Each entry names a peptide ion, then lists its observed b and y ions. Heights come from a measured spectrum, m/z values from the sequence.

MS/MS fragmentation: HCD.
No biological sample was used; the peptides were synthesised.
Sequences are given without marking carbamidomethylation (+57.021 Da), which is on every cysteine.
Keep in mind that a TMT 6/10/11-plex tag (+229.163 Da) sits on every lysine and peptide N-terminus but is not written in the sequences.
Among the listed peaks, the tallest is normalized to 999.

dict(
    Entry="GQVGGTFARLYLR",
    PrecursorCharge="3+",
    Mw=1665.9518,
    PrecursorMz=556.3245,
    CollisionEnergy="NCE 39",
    peakList={175.119: (999, "y_1"), 287.192: (120, "b_1"), 288.203: (80, "y_2"), 360.729: (20, "y_5^2"), 396.248: (40, "y_6^2"), 415.250: (639, "b_2"), 451.266: (190, "y_3"), 469.782: (30, "y_7^2"), 514.319: (230, "b_3"), 548.817: (30, "y_9^2"), 552.312: (350, "b_9^2"), 564.350: (330, "y_4"), 571.340: (230, "b_4"), 577.327: (130, "y_10^2"), 608.854: (230, "b_10^2"), 626.862: (120, "y_11^2"), 628.362: (330, "b_5"), 690.385: (490, "b_11^2"), 690.891: (430, "y_12^2"), 729.409: (340, "b_6"), 746.927: (330, "b_12^2"), 876.478: (70, "b_7"), 947.515: (40, "b_8")}
)

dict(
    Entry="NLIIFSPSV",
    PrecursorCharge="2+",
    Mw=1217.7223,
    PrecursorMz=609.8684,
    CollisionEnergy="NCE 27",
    peakList={205.118: (80, "y_2"), 302.171: (999, "y_3"), 389.203: (190, "y_4"), 457.297: (60, "b_2"), 536.271: (10, "y_5"), 570.381: (260, "b_3"), 683.465: (410, "b_4"), 830.534: (380, "b_5"), 917.566: (869, "b_6"), 1101.651: (20, "b_8")}
)

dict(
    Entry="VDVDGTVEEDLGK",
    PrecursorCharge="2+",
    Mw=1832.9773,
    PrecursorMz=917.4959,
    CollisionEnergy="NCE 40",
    peakList={329.239: (350, "b_1"), 376.276: (220, "y_1"), 433.297: (340, "y_2"), 444.266: (999, "b_2"), 543.334: (120, "b_3"), 546.381: (450, "y_3"), 658.361: (509, "b_4"), 661.408: (140, "y_4"), 715.382: (120, "b_5"), 790.451: (90, "y_5"), 816.430: (160, "b_6"), 915.498: (80, "b_7"), 919.493: (100, "y_6"), 1044.541: (50, "b_8"), 1173.584: (30, "b_9"), 1176.631: (100, "y_9"), 1288.611: (60, "b_10")}
)

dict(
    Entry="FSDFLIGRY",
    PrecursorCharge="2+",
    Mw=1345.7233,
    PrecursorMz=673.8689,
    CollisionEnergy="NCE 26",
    peakList={182.081: (20, "y_1"), 338.182: (20, "y_2"), 377.239: (90, "b_1"), 395.204: (40, "y_3"), 464.271: (30, "b_2"), 508.288: (20, "y_4"), 579.298: (849, "b_3"), 583.332: (400, "b_8^2"), 621.372: (40, "y_5"), 726.366: (130, "b_4"), 768.440: (999, "y_6"), 839.450: (340, "b_5"), 883.467: (30, "y_7"), 952.534: (210, "b_6"), 970.499: (160, "y_8"), 1009.556: (60, "b_7")}
)

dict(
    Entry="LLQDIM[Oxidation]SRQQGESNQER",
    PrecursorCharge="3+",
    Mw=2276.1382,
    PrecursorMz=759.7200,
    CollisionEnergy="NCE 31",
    peakList={175.119: (400, "y_1"), 304.162: (30, "y_2"), 343.254: (240, "b_1"), 432.220: (30, "y_3"), 456.338: (120, "b_2"), 538.242: (20, "y_9^2"), 546.263: (20, "y_4"), 584.397: (70, "b_3"), 601.842: (90, "b_8^2"), 616.292: (120, "y_10^2"), 633.295: (230, "y_5"), 659.808: (70, "y_11^2"), 665.871: (50, "b_9^2"), 699.424: (999, "b_4"), 729.900: (80, "b_10^2"), 762.338: (20, "y_6"), 789.868: (909, "y_13^2"), 812.508: (140, "b_5"), 819.359: (160, "y_7"), 822.932: (220, "b_12^2"), 847.382: (40, "y_14^2"), 866.448: (50, "b_13^2"), 911.411: (80, "y_15^2"), 923.470: (90, "b_14^2"), 947.418: (90, "y_8"), 959.543: (60, "b_6"), 967.953: (200, "y_16^2"), 987.499: (70, "b_15^2"), 1052.021: (260, "b_16^2"), 1075.476: (120, "y_9")}
)